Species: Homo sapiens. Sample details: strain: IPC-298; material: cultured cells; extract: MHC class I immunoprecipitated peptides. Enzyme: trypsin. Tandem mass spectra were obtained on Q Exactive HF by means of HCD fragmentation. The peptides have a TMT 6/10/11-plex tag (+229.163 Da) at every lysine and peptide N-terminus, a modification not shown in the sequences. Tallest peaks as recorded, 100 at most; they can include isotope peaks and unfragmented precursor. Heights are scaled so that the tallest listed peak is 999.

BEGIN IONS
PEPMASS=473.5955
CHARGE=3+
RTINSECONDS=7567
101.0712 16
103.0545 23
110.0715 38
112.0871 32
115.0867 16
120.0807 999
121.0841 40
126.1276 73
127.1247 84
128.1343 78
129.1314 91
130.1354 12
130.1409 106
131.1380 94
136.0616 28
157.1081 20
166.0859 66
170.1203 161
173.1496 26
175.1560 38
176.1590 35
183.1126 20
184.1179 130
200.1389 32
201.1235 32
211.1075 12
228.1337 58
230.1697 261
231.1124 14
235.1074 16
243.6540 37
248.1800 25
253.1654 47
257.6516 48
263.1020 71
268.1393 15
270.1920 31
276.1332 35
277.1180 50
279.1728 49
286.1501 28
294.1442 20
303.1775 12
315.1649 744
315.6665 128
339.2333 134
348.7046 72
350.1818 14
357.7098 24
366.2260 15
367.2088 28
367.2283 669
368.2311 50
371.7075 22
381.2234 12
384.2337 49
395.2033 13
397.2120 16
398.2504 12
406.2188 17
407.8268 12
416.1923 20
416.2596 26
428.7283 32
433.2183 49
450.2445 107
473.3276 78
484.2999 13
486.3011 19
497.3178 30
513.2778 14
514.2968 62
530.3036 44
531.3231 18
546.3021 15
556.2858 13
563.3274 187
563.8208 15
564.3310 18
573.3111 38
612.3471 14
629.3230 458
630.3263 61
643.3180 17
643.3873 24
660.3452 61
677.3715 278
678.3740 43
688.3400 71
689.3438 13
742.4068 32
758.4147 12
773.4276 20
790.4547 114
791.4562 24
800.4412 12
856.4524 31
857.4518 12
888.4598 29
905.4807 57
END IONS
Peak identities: 166.0859 [y1]; 294.1442 [y2]; 450.2445 [y3]; 563.3274 [y4]; 677.3715 [y5]; 790.4547 [y6]; 905.4807 [y7]; 367.2283 [b1]; 184.1179 [b1++]; 514.2968 [b2]; 257.6516 [b2++]; 629.3230 [b3]; 315.1649 [b3++]; 742.4068 [b4]; 371.7075 [b4++]; 856.4524 [b5]; 428.7283 [b5++]; 276.1332 [y2-H2O]; 277.1180 [y2-NH3]; 433.2183 [y3-NH3]; 546.3021 [y4-NH3]; 660.3452 [y5-NH3]; 773.4276 [y6-NH3]; 888.4598 [y7-NH3]; 339.2333 [a1]; 486.3011 [a2]; 200.1389 [internal LN-CO]; 228.1337 [internal LN]; 235.1074 [internal FD-CO]; 263.1020 [internal FD]; 270.1920 [internal LR]; 384.2337 [internal NLR]; 398.2504 [internal LRQ]; 497.3178 [internal LNLR]; 101.0712 [Imm-Q]; 110.0715 [Imm-H]; 112.0871 [Imm-R-NH3]; 120.0807 [Imm-F]; 230.1697 [whole tag]; 126.1276 [tag reporter]; 127.1247 [tag reporter]; 128.1343 [tag reporter]; 129.1314 [tag reporter]; 130.1354 [tag reporter]; 130.1409 [tag reporter]; 131.1380 [tag reporter]; 121.0841 [Imm-F iso1]; 315.6665 [b3++ iso1]; 368.2311 [b1 iso1]; 564.3310 [y4 iso1]; 630.3263 [b3 iso1]; 678.3740 [y5 iso1]; 791.4562 [y6 iso1]; 857.4518 [b5 iso1]
Shortlist:
1. HFDLNLRQF	very high
Formula: C63[13C]4H100N17[15N]O16
Error: -1.6 ppm
Organism: Homo sapiens
Neutral mass: 1417.765 Da
Termini: one end was not made by the enzyme
Order not fixed by the main ion series: none